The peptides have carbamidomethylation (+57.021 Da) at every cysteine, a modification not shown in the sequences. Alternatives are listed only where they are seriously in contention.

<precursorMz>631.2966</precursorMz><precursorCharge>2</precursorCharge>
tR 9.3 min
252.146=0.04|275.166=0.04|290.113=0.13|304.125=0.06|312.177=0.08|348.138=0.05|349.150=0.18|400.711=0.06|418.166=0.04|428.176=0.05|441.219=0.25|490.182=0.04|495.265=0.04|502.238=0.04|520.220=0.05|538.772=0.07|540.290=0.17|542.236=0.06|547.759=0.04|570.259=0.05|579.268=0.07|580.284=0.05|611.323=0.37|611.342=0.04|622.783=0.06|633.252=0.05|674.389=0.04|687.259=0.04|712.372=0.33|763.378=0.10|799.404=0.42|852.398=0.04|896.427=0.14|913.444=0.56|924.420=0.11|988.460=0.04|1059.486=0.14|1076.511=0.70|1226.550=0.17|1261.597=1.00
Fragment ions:
y2 312.177
y3 441.219
y4 540.290
y5 611.323
y6 712.372
y7 799.404
y8 913.444
y9 1076.511
b3 349.150
y8-NH3 896.427
y9-NH3 1059.486
p-NH3++ 622.783
p 1261.597
First choice: NAYNSTAVEHR, 0.99
Modifications: none; Chemical formula: C52H80N18O19; Calculated monoisotopic mass: 1260.5847 Da; Mass error: -4.8 ppm; Matched intensity: 73%; Backbone bonds with an ion: 8 of 10; Order not fixed by the main ion series: N1-A2, H10-R11

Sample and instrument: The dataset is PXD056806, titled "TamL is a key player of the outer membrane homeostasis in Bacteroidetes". The biological source of the sample is Flavobacterium johnsoniae. Conditions of this sample: medium: CYE medium. The digestion used trypsin. MS/MS acquired on timsTOF Pro.